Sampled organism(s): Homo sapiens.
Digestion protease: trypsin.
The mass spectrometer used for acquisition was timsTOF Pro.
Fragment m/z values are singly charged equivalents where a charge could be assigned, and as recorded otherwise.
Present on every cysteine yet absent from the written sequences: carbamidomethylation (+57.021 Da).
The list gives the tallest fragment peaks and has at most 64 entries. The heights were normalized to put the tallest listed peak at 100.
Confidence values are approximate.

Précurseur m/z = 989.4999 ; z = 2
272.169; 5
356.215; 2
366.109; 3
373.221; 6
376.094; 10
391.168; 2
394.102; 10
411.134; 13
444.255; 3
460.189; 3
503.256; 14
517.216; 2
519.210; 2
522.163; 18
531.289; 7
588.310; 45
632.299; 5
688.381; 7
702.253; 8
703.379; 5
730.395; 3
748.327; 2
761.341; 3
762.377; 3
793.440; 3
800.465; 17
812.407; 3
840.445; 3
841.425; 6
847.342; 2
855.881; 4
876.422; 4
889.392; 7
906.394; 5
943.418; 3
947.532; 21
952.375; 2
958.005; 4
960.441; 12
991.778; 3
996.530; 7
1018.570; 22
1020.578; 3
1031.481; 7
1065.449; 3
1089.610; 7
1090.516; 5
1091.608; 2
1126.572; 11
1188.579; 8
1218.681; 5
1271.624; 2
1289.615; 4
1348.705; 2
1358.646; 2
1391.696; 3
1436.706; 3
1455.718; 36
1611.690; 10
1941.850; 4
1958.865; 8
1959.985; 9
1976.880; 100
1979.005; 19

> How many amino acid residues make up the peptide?
A total of 18 residues.

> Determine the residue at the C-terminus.
That is arginine (R).

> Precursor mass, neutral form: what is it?
The calculation (m/z − 1.00728) × 2 returns 1976.985 Da.

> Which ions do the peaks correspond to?
mz,ion
272.169,y2
373.221,y3
444.255,y4
531.289,y5
588.310,y6
800.465,y8
947.532,y9
1018.570,y10
1089.610,y11
876.422,y16(2+)
356.215,b3
503.256,b4
632.299,b5
761.341,b6
889.392,b7
960.441,b8
1031.481,b9
943.418,b8-NH3
519.210,internal LEM[Oxidation]E

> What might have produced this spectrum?
LLEM[Oxidation]EEQAAFLVGSATPR, 0.99

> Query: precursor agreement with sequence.
The mass error is -1.3 ppm, as the calculated m/z is 989.5011.